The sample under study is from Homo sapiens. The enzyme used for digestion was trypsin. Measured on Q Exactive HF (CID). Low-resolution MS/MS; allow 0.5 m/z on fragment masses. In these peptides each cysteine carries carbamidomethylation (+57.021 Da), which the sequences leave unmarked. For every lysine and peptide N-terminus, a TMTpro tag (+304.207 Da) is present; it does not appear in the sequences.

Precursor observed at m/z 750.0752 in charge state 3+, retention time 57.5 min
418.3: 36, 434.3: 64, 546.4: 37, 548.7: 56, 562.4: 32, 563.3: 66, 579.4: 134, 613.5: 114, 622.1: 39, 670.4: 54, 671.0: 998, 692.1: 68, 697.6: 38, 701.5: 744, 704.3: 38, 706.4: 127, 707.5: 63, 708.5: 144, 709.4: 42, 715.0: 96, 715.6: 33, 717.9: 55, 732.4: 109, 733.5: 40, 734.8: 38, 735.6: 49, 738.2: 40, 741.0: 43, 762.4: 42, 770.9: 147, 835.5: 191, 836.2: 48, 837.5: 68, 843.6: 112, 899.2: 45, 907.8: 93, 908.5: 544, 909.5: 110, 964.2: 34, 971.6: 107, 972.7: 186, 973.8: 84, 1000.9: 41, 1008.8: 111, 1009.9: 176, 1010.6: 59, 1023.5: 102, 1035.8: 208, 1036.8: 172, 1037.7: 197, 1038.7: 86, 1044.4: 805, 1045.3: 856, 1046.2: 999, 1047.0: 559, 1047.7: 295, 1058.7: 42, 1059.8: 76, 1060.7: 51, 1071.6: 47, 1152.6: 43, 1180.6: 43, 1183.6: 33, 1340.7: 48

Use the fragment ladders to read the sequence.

Converting the precursor at m/z 750.0752 (3+) to neutral mass gives 2247.204 Da.

Take water plus a proton (19.018) as the start and read the y series from the C-terminus:
y2 579.4: +560.4 = a gap consistent with K(+304.21) + Q
y3 708.5: +129.1 = E
y4 837.5: +129.0 = E
y5 908.5: +71.0 = A
y6 1023.5: +115.0 = D
y7 1152.6: +129.1 = E
Step from the last y ion to MH+: 1095.6 = an unread stretch

The b series goes from the N-terminus, and its starting value is a proton (1.007):
b1 434.3: +433.3 = E with the terminal +304.21
b2 563.3: +129.0 = E
b(n) 1340.7: +777.4 = an unread stretch

b 563.3 plus y 1152.6 differs from the neutral mass plus two protons by 533.3 = a gap consistent with K(+304.21) + T

These singly charged ions give only part of the sequence: EE<533.3>EDAEE<560.4>.

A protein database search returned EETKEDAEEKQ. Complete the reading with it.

533.3: TK[+304.2071], 533.350 by calculation
560.4: K[+304.2071]Q, 560.361 by calculation
Its calculated mass is 2247.205 Da, and the precursor gives 2247.204.

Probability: 99%
Fragment annotation: 579.4: y2; 708.5: y3; 837.5: y4; 908.5: y5; 1023.5: y6; 1152.6: y7; 843.6: y9^2; 907.8: y10^2; 434.3: b1; 563.3: b2; 613.5: b5^2; 1340.7: b6; 671.0: b6^2; 706.4: b7^2; 770.9: b8^2; 835.5: b9^2; 701.5: b10^3; 562.4: y2-NH3; 709.4: y3 iso1; 909.5: y5 iso1